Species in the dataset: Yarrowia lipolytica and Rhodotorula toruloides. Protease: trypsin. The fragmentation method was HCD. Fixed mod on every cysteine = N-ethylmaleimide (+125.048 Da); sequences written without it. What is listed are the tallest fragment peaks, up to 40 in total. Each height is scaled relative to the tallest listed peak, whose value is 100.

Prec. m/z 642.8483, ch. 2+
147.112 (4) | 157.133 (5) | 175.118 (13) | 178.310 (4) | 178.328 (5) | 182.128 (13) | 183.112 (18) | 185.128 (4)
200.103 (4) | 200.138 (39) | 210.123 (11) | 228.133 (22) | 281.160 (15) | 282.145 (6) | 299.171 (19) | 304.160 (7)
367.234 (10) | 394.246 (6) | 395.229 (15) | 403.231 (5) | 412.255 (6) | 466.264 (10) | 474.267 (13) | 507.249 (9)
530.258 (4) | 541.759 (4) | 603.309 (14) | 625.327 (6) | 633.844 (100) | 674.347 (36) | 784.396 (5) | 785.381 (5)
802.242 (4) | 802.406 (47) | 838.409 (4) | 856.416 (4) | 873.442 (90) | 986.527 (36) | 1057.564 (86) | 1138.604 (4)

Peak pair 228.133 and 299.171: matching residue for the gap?
Observed difference: 71.038. Matching residue: alanine (A). Residue mass: 71.037.

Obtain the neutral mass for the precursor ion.
Result 1283.682 Da; calc: (m/z − 1.00728) × 2.

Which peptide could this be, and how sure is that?
QVALAQAEAVER
How sure: almost certain
Not ruled out: n/a

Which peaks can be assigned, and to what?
{"internal-AL-28": 157.133, "y1": 175.118, "internal-AL": 185.128, "internal-AQ": 200.103, "a2": 200.138, "b2-18": 210.123, "b2": 228.133, "b3-18": 281.160, "b3-17": 282.145, "b3": 299.171, "y2": 304.160, "b4-18": 394.246, "b4-17": 395.229, "y3": 403.231, "b4": 412.255, "b5-17": 466.264, "y4": 474.267, "y5": 603.309, "parent-18^2+": 633.844, "y6": 674.347, "y7-18": 784.396, "y7-17": 785.381, "y7": 802.406, "y8-17": 856.416, "y8": 873.442, "y9": 986.527, "y10": 1057.564}

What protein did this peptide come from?
BY PROTMAP: gi|472584980|gb|EMS22555.1| bcl-2 associated athanogene 3-like protein [Rhodosporidium toruloides NP11] gi|647400883|emb|CDR46729.1| RHTO0S13e00716g1_1 [Rhodosporidium toruloides] (FGENESH: predicted gene_3.251, A0A0K3C896, Rhodotorula toruloides), residues 36 to 47.